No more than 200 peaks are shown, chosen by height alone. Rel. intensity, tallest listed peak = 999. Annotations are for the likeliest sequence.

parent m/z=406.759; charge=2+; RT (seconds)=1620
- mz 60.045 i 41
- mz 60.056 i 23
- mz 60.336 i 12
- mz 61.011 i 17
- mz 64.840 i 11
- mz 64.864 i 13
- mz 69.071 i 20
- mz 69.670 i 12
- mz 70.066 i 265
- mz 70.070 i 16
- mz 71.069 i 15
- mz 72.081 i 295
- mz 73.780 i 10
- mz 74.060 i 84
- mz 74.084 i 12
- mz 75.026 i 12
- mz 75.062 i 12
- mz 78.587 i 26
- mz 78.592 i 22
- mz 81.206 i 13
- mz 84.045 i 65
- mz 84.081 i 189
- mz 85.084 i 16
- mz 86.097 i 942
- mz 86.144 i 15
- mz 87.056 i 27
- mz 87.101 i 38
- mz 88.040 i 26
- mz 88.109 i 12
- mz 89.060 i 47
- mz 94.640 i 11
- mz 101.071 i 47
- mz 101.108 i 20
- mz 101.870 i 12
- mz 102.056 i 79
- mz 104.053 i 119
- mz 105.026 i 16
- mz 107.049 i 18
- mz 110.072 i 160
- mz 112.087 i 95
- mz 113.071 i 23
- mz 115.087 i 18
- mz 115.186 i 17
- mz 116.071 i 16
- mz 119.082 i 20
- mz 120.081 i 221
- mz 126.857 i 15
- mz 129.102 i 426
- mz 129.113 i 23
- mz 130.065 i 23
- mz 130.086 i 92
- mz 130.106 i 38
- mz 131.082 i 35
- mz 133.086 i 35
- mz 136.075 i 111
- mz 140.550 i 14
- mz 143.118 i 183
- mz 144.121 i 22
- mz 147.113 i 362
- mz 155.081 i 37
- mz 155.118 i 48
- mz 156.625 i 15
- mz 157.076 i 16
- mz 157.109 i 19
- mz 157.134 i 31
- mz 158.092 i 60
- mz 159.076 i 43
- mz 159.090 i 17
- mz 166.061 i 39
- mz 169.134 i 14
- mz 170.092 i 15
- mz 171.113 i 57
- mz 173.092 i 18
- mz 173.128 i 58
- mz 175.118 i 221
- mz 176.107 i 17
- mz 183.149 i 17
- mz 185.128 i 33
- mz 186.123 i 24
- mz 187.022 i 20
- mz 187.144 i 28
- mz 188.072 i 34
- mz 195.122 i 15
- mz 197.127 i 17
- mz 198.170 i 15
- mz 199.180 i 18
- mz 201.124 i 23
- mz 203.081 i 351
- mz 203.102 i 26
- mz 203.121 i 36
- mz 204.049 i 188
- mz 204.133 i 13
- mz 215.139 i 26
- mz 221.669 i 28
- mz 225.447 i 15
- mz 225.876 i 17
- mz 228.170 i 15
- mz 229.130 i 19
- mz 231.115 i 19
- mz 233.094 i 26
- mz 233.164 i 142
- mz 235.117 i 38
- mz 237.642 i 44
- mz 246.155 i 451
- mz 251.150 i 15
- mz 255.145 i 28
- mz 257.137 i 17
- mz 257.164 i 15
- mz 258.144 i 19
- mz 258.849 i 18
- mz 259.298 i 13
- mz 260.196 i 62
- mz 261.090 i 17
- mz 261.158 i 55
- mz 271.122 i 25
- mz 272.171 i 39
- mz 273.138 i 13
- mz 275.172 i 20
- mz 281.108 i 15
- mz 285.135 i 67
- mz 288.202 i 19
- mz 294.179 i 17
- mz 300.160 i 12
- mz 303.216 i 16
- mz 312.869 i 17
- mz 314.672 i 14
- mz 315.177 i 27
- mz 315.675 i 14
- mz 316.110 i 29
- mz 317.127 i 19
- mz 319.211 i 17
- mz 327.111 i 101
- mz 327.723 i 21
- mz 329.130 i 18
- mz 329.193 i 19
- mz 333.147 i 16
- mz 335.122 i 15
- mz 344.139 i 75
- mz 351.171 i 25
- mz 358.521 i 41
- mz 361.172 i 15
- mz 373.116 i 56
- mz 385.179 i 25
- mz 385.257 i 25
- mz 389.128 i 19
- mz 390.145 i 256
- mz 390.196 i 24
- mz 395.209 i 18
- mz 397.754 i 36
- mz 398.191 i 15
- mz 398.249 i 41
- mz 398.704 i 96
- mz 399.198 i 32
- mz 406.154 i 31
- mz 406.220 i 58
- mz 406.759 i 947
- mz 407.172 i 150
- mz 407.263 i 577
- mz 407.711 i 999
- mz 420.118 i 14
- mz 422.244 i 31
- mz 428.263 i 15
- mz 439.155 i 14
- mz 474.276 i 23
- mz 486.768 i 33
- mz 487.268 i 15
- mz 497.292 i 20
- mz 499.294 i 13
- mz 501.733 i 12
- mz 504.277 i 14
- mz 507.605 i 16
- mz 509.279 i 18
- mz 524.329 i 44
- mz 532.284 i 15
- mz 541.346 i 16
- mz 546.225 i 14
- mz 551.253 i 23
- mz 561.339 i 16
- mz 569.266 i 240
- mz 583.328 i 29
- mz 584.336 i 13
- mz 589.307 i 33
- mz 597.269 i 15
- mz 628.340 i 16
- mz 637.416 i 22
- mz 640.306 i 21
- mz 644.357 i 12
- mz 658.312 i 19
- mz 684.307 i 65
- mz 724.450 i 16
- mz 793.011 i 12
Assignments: no ion series assigned
Best match: unknown
Measured neutral mass: 811.503 Da

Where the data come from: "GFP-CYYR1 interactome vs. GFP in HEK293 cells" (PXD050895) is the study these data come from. Species of origin: Homo sapiens. Enzymatic digestion was performed using trypsin. Fragmentation by HCD; spectra measured on Q Exactive HF-X.